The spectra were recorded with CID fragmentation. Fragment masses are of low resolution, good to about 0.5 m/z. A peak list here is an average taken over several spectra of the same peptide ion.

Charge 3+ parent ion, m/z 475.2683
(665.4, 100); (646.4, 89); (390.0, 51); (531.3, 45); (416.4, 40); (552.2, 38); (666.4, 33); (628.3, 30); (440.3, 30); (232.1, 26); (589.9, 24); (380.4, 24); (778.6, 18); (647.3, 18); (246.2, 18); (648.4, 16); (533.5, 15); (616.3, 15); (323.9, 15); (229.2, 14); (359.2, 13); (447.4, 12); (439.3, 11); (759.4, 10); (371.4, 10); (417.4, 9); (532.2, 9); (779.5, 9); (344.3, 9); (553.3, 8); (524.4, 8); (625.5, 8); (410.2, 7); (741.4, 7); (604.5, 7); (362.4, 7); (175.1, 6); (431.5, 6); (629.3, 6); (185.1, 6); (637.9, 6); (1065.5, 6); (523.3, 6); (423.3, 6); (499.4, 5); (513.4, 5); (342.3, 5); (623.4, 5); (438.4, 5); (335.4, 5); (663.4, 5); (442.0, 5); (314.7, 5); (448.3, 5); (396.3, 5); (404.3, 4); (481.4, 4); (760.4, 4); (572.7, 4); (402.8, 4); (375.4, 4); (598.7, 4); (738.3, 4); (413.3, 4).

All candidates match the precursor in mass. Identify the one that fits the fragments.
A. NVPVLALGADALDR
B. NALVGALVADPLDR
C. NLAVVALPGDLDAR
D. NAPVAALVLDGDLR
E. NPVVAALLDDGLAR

Select E (NPVVAALLDDGLAR).

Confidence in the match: secure
What each peak is: y1 (175.1); y2-NH3 (229.2); y2 (246.2); y6++ (323.9); y3-NH3 (342.3); y3 (359.2); y7-H2O++ (371.4); y7++ (380.4); b8++ (390.0); b4 (410.2); y4 (416.4); y4 isotope (417.4); b9-H2O++ (438.4); b9++ (447.4); b5 (481.4); y5 (531.3); y5 isotope (532.2); b11++ (533.5); b6 (552.2); b6 isotope (553.3); b12++ (589.9); b13-H2O++ (616.3); b13++ (625.5); y6-H2O (628.3); y6 (646.4); y6 isotope (647.3); b7 (665.4); b7 isotope (666.4); y7-H2O (741.4); y7 (759.4); y7 isotope (760.4); b8 (778.6); b8 isotope (779.5); b11 (1065.5)